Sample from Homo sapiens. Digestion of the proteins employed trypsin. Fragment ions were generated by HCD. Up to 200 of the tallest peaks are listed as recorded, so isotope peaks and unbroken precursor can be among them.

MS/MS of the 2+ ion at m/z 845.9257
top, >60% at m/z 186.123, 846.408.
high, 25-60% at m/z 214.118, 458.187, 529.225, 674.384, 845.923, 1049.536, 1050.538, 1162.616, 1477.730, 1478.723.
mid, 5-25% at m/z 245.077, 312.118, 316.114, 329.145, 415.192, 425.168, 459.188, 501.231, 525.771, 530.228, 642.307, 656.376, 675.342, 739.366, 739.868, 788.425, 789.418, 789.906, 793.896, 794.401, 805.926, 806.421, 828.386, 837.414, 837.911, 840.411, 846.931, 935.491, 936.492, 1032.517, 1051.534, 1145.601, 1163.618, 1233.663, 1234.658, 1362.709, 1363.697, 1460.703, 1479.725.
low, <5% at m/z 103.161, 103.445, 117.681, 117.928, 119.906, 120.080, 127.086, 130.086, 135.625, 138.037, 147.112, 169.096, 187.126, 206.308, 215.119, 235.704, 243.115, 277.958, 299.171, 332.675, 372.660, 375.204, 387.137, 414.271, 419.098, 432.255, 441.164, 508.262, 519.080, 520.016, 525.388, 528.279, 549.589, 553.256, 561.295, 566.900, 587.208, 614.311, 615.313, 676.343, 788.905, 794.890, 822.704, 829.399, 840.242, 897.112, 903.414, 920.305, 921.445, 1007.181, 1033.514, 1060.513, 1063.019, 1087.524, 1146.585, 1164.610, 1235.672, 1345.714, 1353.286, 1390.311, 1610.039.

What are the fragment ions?
imm F 120.080, y1-NH3 130.086, y1 147.112, a2 186.123, a2 13C 187.126, b2 214.118, b2 13C 215.119, DE internal 245.077, AIN internal 299.171, b3-NH3 312.118, DEA internal 316.114, b3 329.145, INF internal 375.204, ERE internal 415.192, y3 432.255, b4-NH3 441.164, b4 458.187, b4 13C 459.188, a5 501.231, b5 529.225, b5 13C 530.228, y4 561.295, a6 614.311, a6 13C 615.313, b6 642.307, y5 675.342, y5 13C 676.343, y12++ 739.366, y12++ 13C 739.868, y6 788.425, y13++ 788.905, parent-NH3++ 837.414, parent-NH3++ 13C 837.911, parent++ 845.923, b8 903.414, y7 935.491, y7 13C 936.492, y8-NH3 1032.517, y8-NH3 13C 1033.514, y8 1049.536, y8 13C 1050.538, y8 13C2 1051.534, y9-NH3 1145.601, y9 1162.616, y9 13C 1163.618, y10 1233.663, y10 13C 1234.658, y10 13C2 1235.672, y11 1362.709, y12-NH3 1460.703, y12 1477.730, y12 13C 1478.723, y12 13C2 1479.725

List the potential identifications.
NVDEAINFINEREK
Reliability: 99%

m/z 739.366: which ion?
The m/z 739.366 peak is y12++, meaning the last 12 residues (DEAINFINEREK), charge 2+.

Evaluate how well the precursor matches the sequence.
The mass error is +2.7 ppm, as the calculated m/z is 845.9234.

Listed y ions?
y1, y3, y4, y5, y6, y7, y8, y9, y10, y11, y12 and y13.

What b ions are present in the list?
b2, b3, b4, b5, b6 and b8.